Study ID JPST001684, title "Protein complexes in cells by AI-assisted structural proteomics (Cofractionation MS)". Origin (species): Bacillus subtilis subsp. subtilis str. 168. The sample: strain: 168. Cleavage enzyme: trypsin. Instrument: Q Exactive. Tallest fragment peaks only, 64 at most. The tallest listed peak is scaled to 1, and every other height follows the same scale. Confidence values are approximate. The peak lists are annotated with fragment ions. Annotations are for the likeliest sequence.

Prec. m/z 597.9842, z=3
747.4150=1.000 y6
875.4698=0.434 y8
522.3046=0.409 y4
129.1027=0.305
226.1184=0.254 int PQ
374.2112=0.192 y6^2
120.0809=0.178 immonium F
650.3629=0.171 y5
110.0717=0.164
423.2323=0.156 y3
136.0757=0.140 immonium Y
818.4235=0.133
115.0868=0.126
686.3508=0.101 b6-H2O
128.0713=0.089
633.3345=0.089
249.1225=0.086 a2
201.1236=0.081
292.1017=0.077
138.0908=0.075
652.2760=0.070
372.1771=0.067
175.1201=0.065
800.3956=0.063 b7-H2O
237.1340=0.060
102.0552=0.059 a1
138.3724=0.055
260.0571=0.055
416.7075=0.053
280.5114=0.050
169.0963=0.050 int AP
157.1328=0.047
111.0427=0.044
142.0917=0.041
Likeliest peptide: EFKVEANVGAPQVAYR[+14.0157]
Certainty: 30%
Measured neutral mass: 1790.931 Da